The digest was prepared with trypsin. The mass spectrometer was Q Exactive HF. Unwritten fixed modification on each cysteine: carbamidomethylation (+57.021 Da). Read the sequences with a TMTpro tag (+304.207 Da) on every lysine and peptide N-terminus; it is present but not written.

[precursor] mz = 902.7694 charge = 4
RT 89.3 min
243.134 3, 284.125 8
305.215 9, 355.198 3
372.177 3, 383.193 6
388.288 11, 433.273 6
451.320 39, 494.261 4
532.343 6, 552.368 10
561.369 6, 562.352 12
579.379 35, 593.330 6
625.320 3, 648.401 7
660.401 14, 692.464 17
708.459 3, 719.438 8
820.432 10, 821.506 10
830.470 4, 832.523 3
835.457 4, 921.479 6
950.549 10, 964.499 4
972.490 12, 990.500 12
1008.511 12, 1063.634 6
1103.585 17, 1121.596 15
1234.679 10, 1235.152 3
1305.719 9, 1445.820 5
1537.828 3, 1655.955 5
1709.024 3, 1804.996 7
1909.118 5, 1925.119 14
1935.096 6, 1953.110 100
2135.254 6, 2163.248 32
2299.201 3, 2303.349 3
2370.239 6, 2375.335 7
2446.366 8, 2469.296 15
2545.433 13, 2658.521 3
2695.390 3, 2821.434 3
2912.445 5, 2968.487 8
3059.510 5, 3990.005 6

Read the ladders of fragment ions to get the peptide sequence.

The precursor has m/z 902.7694 and charge 4+, which gives a neutral mass of 3607.048 Da.

y ladder as read from the C-terminus, with water plus a proton (19.018) as the base:
y1 451.320: +432.302 = K(+304.21)
y2 579.379: +128.059 = Q
y3 692.464: +113.085 = L/I
y4 821.506: +129.042 = E
y5 950.549: +129.043 = E
y6 1063.634: +113.085 = L/I
y ion 1445.820: +382.186 = an unresolved gap
y ion 1655.955: +210.135 = maybe L/I + P; order not shown
y ion 2303.349: +647.394 = an unresolved gap
Taking the last y ion from MH+ leaves 1304.71 = an unresolved gap

b series, reading in from the N-terminus, initial value a proton (1.007):
b1 433.273: +432.266 = Q with the terminal +304.21
b2 532.343: +99.070 = V
b3 660.401: +128.058 = Q
b4 820.432: +160.031 = C(+57.02)
b5 921.479: +101.047 = T
b6 1008.511: +87.032 = S
b7 1121.596: +113.085 = L/I
b8 1234.679: +113.083 = L/I
b9 1305.719: +71.040 = A
b ion 1953.110: +647.391 = an unresolved gap
b ion 2163.248: +210.138 = maybe L/I + P; order not shown
b ion 2375.335: +212.087 = maybe D + P; order not shown
b ion 2446.366: +71.031 = A
b ion 2545.433: +99.067 = V
b ion 2658.521: +113.088 = L/I

Result: QVQCTSLLA<647.391><210.138><212.087>AVLEELQK, incomplete where a mass is shown. L = Leu or Ile.

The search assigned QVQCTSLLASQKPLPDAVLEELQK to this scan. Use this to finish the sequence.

SQK(tmtpro) accounts for the 647.391 gap (calc. 647.393).
PL accounts for the 210.138 gap (calc. 210.137).
PD accounts for the 212.087 gap (calc. 212.080).
Peptide mass: 3607.048 Da (calculated).

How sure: secure
Fragment assignments: 243.134 [LE internal], 284.125 [PDA internal], 305.215 [tag ion], 372.177 [LEE internal], 383.193 [PDAV internal], 433.273 [b(1)], 451.320 [y(1)], 494.261 [PLPDA internal], 532.343 [b(2)], 561.369 [y(2)-H2O], 562.352 [y(2)-NH3], 579.379 [y(2)], 593.330 [PLPDAV internal], 625.320 [PDAVLE internal], 648.401 [SQK internal], 660.401 [b(3)], 692.464 [y(3)], 719.438 [ASQK internal], 820.432 [b(4)], 821.506 [y(4)], 921.479 [b(5)], 950.549 [y(5)], 990.500 [b(6)-H2O], 1008.511 [b(6)], 1063.634 [y(6)], 1103.585 [b(7)-H2O], 1121.596 [b(7)], 1234.679 [b(8)], 1305.719 [b(9)], 1445.820 [y(10)], 1655.955 [y(12)], 1925.119 [a(12)], 1935.096 [b(12)-H2O], 1953.110 [b(12)], 2135.254 [a(14)], 2163.248 [b(14)], 2303.349 [y(15)], 2375.335 [b(16)], 2446.366 [b(17)], 2545.433 [b(18)], 2658.521 [b(19)]